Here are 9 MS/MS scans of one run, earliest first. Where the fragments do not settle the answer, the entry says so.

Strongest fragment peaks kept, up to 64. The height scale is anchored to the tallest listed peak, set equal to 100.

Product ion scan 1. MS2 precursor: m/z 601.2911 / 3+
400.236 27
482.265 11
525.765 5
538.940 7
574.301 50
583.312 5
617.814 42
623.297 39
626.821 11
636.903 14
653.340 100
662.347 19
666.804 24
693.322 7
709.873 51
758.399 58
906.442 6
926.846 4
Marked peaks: 400.236: y3; 623.297: y11^2; 666.804: y12^2; 482.265: y9-98^2; 574.301: y11-98^2; 617.814: y12-98^2; 653.340: y13-98^2; 709.873: y14-98^2; 758.399: y15-98^2; 693.322: b14-17^2
Best candidate: STPLASPSPSPGRS[Phospho]PQR
How sure: 50%
Also possible: STPLASPSPS[Phospho]PGRSPQR (30%); STPLASPS[Phospho]PSPGRSPQR (10%)
Protein's organism: Homo sapiens

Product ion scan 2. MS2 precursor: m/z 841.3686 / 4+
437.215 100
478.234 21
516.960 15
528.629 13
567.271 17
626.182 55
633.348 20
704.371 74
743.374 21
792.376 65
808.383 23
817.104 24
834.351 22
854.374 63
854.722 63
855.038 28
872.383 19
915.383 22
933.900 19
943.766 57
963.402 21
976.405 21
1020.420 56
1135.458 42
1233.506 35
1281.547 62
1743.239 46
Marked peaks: 478.234: y4; 1281.547: y23^2; 437.215: b4; 633.348: b6; 704.371: b7; 808.383: b15^2; 834.351: y8-98; 963.402: y9-98; 1020.420: y10-98; 1135.458: y11-98
Best candidate: VAHEPVAPPEDKESESEAKVDGETAS[Phospho]DSESR
How sure: 45%
Also possible: VAHEPVAPPEDKESESEAKVDGET[Phospho]ASDSESR (40%); other (15%)
Protein's organism: Homo sapiens

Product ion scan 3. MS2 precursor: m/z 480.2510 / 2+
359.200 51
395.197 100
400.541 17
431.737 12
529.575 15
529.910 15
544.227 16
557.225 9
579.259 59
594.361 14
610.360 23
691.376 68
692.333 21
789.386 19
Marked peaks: 579.259: y5; 692.333: y6; 789.386: y7; 395.197: y7^2; 594.361: y6-98
Best candidate: AVPIGT[Phospho]PPK
How sure: 70%
Also possible: other (30%)

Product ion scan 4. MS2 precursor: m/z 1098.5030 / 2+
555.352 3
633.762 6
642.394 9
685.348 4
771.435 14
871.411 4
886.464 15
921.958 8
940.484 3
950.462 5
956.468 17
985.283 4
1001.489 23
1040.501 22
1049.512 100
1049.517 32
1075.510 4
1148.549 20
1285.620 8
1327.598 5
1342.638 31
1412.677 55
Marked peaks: no assignments
Best candidate: no confident match

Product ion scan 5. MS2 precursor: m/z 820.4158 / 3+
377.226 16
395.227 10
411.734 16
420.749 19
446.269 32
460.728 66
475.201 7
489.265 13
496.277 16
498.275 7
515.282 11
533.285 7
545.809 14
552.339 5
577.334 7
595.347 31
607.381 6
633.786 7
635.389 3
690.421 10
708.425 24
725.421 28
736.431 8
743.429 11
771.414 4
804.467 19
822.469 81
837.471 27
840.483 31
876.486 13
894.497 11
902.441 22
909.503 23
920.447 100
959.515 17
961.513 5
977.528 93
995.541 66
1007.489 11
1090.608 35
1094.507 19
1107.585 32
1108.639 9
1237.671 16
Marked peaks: 446.269: y4; 920.447: y8; 460.728: y8^2; 1007.489: y9; 1094.507: y10; 496.277: b5; 595.347: b6; 708.425: b7; 837.471: b8; 894.497: b9; 995.541: b10; 1108.639: b11; 1237.671: b12; 515.282: y5-98; 725.421: y7-98; 822.469: y8-98; 902.441: y8-18; 411.734: y8-98^2; 909.503: y9-98; 577.334: b6-18; 690.421: b7-18; 876.486: b9-18; 977.528: b10-18; 1090.608: b11-18; 395.227: internal-PSPL; 552.339: internal-PLVLE; 607.381: internal-PSPLVL
Best candidate: TPSPLVLEGTIEQSSPPLS[Phospho]PTTK
How sure: 98%
Protein's organism: Homo sapiens

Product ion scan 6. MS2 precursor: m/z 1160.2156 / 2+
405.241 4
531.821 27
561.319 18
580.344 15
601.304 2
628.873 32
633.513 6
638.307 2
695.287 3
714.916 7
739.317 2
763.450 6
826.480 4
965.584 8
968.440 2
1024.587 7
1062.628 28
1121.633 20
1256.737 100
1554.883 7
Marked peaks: no assignments
Best candidate: not identified

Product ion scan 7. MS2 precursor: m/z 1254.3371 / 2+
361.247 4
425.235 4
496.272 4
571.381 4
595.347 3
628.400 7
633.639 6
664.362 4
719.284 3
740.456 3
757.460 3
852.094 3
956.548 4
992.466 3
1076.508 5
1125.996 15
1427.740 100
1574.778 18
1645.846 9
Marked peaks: no assignments
Best candidate: no peptide assigned

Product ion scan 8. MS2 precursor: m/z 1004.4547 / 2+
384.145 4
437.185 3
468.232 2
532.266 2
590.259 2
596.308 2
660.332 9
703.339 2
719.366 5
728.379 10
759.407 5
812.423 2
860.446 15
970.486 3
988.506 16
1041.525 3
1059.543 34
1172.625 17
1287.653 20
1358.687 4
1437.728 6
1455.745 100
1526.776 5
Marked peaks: no assignments
Best candidate: no peptide assigned

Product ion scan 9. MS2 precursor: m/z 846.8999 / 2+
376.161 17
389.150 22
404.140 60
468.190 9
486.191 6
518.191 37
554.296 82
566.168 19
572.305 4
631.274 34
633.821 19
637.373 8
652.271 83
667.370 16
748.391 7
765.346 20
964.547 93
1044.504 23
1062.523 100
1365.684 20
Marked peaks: no assignments
Best candidate: no peptide assigned

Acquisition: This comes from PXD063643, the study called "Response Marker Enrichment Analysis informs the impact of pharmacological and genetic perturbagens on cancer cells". The material is from Homo sapiens. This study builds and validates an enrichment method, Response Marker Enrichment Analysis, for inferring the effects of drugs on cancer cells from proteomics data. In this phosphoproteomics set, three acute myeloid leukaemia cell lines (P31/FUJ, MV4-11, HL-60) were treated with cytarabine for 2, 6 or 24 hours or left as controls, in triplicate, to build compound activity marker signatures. The sample: strain: MV4-11; material: acute myeloid leukaemia cell line cells; health: acute myeloid leukaemia; treatment: cytarabine; dose: 2 µM; time: 6 h; extract: phosphopeptide enrichment (TiO2). The digesting enzyme was trypsin. Instrument: Q Exactive.